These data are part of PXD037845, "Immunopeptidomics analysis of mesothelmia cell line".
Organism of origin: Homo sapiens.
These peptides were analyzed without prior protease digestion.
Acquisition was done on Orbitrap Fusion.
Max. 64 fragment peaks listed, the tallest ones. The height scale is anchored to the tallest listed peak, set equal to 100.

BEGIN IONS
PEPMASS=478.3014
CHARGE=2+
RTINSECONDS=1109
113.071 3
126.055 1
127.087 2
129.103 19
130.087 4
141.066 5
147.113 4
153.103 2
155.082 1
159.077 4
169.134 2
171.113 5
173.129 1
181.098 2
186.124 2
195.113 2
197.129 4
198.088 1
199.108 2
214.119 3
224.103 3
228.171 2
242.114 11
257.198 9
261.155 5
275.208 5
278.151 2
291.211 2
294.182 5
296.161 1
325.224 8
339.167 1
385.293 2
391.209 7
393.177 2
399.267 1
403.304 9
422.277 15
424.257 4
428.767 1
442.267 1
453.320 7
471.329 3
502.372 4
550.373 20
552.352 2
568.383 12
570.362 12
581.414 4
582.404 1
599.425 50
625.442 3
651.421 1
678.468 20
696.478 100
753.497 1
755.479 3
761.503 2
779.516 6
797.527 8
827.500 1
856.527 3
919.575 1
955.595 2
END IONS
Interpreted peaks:
y(6)	696.478
y(5)	599.425
int(PPVKK)	550.373
y(1)-H2O	129.103
int(PPVK)	422.277
b(3)-H2O	242.114
y(2)-H2O	257.198
y(3)	403.304
int(PVK)	325.224
y(7)	797.527
int(PVKK)	453.320
y(7)-H2O	779.516
y(2)	275.208
int(TP-CO)	171.113
int(PPV)	294.182
b(2)-H2O	141.066
y(1)	147.113
y(4)	502.372
y(1)-NH3	130.087
b(2)	159.077
int(PV)	197.129
precursor	955.595
int(PV-CO)	169.134
int(TPP-H2O)	278.151
int(TP)	199.108
y(3)-H2O	385.293
int(PP)	195.113
int(VK)	228.171
int(TP-H2O)	181.098
y(7)++	399.267
b(4)-H2O	339.167
y(5)-NH3	582.404
int(TPP)	296.161
Peptide matches:
* GTTPPVKKK	firm
Molecular formula: C43H78N12O12
Calculated mass: 954.5862 Da
Precursor mass error: +2.1 ppm
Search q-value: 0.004
Species: Homo sapiens
Neutral mass: 954.588 Da
Order not fixed by the main ion series: G1-T2